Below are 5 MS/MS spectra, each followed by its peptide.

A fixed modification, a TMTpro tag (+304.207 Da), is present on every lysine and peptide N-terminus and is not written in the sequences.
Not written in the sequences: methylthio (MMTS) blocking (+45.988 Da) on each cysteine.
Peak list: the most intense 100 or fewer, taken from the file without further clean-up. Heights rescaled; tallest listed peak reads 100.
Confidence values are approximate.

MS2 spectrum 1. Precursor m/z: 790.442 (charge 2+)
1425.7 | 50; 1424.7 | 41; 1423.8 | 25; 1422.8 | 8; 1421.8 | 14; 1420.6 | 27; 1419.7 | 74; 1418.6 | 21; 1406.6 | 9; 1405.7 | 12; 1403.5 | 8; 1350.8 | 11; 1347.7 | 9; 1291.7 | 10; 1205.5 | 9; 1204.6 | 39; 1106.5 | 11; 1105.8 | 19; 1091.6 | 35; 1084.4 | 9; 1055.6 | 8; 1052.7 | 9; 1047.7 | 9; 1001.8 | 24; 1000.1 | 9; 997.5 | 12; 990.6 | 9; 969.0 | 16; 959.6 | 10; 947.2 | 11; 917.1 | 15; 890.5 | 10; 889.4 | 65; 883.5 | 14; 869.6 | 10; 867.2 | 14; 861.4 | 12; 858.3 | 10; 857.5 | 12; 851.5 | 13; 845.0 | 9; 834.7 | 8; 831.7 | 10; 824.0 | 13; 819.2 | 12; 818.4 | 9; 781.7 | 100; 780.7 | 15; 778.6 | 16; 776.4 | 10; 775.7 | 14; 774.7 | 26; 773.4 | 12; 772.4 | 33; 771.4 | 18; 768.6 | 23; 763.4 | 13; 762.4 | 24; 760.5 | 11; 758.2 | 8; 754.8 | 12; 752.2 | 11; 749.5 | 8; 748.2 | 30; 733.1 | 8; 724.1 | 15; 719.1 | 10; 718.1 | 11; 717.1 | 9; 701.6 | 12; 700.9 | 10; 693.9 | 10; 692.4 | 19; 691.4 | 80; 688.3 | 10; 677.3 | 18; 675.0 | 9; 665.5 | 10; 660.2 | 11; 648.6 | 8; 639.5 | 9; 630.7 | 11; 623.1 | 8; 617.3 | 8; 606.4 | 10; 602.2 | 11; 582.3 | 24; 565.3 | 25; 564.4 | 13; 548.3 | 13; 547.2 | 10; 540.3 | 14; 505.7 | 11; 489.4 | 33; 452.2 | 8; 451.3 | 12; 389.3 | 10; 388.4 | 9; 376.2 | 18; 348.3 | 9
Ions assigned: y7 at 889.4, y10 at 1204.6, b1 at 376.2, b4 at 691.4, b9 at 1291.7, b10 at 1405.7, y6-NH3 at 771.4, a1 at 348.3, a3 at 548.3, b2 or y4 at 489.4, y9 or b7 at 1091.6, prec-H2O^2 at 781.7, b4+i at 692.4, y7+i at 890.5, y10+i at 1205.5, b10+i at 1406.6
Best hit: AISDTWLTVNR (confidence 99%)
Measured neutral mass: 1578.869 Da

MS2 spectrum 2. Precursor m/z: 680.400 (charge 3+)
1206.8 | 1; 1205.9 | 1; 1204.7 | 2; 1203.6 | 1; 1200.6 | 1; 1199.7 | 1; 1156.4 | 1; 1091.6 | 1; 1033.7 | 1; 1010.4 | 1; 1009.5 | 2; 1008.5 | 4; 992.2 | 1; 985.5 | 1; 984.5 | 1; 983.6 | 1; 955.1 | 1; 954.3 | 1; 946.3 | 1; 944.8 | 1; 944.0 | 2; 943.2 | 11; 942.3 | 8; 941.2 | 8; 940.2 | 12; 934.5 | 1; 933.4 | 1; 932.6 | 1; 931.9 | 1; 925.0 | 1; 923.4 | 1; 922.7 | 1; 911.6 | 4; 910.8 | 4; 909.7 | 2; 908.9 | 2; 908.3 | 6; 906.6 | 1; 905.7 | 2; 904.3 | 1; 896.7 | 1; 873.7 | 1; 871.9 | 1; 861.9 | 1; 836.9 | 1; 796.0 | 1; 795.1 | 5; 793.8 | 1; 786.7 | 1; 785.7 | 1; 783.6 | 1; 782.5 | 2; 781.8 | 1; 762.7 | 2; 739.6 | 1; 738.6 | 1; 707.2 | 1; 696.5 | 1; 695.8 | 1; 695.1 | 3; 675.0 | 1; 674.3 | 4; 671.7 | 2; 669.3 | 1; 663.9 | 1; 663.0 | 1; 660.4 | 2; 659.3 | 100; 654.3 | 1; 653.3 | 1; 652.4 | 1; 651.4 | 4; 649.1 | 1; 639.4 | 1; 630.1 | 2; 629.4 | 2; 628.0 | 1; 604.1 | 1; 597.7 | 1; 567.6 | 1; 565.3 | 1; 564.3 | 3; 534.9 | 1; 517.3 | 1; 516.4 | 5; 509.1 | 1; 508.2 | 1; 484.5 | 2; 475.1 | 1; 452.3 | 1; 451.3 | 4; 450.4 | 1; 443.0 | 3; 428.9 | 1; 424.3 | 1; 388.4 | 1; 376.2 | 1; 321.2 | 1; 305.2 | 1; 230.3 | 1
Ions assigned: y1 at 451.3, y2 at 564.3, y3 at 651.4, y4 at 782.5, y6 at 1008.5, b2^2 at 443.0, b3^2 at 516.4, b5^2 at 629.4, b6^2 at 695.1, y2+i at 565.3, y3+i at 652.4, y4+i at 783.6, y6+i at 1009.5
Best hit: FKM[Oxidation]PEMSIK (confidence 90%)
Measured neutral mass: 2038.178 Da

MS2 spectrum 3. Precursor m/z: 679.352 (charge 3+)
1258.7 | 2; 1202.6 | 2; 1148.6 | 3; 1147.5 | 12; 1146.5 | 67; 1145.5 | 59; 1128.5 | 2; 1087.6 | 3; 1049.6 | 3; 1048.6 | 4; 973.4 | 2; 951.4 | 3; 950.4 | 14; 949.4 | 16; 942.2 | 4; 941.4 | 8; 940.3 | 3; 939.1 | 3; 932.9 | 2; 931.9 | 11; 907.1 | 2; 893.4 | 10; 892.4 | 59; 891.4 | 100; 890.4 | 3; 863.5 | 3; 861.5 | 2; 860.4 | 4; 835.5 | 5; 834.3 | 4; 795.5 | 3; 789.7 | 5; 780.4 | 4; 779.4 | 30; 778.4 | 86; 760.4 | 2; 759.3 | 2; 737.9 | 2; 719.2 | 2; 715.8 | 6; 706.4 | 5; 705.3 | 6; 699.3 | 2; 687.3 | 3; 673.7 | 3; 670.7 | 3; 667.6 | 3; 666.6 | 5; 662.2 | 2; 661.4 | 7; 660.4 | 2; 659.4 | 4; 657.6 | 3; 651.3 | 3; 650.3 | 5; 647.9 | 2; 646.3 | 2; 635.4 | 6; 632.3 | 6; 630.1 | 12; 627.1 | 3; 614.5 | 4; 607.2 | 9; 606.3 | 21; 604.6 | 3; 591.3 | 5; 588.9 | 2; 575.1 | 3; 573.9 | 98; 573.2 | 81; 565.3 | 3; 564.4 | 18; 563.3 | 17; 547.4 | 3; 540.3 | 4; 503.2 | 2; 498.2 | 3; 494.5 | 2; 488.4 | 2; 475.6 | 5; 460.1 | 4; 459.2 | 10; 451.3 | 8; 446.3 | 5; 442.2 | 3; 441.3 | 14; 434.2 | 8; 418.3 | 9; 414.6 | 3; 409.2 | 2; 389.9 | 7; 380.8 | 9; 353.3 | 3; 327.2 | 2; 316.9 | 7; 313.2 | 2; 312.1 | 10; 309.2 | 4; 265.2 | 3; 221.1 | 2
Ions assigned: y2 at 312.1, y3 at 459.2, y4 at 606.3, y5 at 705.3, y6 at 834.3, y7 at 949.4, y8 at 1048.6, y9 at 1145.5, y9^2 at 573.2, y10 at 1258.7, y10^2 at 630.1, b1 at 434.2, b2 at 563.3, b3 at 650.3, b4 at 778.4, b5 at 891.4, b7 at 1087.6, b8 at 1202.6, b10^2 at 715.8, b13^2 at 931.9, y3-H2O at 441.3, y5-H2O at 687.3, y9-H2O^2 at 564.4, b3-H2O at 632.3, y3+i at 460.1, y4+i at 607.2, b3+i at 651.3, b4+i at 779.4, b5+i at 892.4, y8+i at 1049.6
Best hit: EESQIPVDEVFFHR (confidence 99%)
Measured neutral mass: 2035.034 Da

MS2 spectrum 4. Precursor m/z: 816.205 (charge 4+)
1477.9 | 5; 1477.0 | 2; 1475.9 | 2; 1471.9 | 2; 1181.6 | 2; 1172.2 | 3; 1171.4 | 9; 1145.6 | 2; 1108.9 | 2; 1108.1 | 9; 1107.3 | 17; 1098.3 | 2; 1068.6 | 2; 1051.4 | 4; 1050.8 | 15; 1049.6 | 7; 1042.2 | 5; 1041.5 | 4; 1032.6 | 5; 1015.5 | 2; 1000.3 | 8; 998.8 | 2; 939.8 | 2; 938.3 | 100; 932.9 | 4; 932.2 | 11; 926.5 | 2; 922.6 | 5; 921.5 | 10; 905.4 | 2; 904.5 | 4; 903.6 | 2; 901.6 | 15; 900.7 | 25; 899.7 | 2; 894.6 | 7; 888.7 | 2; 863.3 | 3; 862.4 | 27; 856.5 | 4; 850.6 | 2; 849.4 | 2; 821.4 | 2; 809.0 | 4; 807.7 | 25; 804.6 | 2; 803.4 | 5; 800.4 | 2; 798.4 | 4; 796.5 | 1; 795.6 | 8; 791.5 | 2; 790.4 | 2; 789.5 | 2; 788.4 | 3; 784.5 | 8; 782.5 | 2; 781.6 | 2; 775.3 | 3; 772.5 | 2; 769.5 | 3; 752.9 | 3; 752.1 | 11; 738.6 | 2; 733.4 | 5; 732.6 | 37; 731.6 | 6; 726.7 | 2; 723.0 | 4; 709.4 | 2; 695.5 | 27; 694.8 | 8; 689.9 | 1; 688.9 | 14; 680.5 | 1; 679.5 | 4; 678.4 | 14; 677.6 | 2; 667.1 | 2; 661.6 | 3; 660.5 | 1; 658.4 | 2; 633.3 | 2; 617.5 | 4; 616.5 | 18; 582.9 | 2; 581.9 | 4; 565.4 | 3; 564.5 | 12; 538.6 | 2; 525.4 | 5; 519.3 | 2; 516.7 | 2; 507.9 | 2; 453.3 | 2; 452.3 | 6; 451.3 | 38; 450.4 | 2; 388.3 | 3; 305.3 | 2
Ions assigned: y1 at 451.3, y2 at 564.5, y3 at 678.4, y4 at 807.7, y5 at 921.5, y6 at 1049.6, y6^2 at 525.4, y7^2 at 581.9, y11^2 at 788.4, b8^2 at 616.5, b11^2 at 752.1, b12^2 at 795.6, b16^2 at 1000.3, b17^2 at 1050.8, b18^2 at 1107.3, b19^2 at 1171.4, y5-NH3 at 904.5, y6-NH3 at 1032.6, y1+i at 452.3, y2+i at 565.4, y3+i at 679.5, y5-NH3+i at 905.4, y5+i at 922.6
Best hit: ETSQVILRPSSSPNPTTIQNENLK (confidence 99%)
Measured neutral mass: 3260.791 Da

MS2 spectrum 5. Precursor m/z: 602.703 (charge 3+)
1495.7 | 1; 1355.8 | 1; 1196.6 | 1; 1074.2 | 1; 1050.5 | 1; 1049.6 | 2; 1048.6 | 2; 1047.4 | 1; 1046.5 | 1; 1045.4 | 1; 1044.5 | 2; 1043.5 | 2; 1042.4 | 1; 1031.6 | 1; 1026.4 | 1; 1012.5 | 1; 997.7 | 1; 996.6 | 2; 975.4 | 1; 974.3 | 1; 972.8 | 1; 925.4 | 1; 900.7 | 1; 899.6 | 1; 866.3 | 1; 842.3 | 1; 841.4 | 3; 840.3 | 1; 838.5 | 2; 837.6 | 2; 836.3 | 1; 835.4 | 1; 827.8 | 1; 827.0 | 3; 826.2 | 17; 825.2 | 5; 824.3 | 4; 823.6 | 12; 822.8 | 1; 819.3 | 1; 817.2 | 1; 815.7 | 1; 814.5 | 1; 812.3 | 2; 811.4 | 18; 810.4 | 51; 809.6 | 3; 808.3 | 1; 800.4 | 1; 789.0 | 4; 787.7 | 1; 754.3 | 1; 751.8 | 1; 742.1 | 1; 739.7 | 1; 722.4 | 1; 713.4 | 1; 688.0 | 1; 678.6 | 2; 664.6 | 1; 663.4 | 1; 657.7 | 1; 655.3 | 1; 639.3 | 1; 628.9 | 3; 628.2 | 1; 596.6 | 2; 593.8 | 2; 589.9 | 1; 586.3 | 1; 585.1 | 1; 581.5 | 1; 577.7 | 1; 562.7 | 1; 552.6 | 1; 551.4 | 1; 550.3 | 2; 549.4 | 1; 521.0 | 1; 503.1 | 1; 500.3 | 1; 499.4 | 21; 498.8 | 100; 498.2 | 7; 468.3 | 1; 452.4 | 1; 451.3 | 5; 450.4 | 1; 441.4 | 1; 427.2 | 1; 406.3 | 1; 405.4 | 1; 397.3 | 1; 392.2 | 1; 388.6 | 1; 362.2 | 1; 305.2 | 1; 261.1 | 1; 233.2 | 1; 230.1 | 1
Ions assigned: y1 at 451.3, y4 at 810.4, b4 at 996.6, b4^2 at 498.8, b6^2 at 628.9, b7^2 at 678.6, y1+i at 452.4, y4+i at 811.4, b4+i at 997.7
Best hit: GKSDPYVK (confidence 90%)
Measured neutral mass: 1805.087 Da

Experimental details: The sample under study is from Homo sapiens. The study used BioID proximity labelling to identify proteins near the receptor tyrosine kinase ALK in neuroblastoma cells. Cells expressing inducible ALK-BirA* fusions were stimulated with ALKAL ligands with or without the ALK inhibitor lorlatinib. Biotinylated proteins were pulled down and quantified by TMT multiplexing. Sample details: strain: neuroblastoma cell line expressing inducible ALK-BirA*; material: cells; extract: streptavidin pull-down of biotinylated proteins. Digestion: trypsin. Tandem mass spectra were obtained on Orbitrap Fusion Lumos by means of CID fragmentation. Low-resolution MS/MS; allow 0.5 m/z on fragment masses.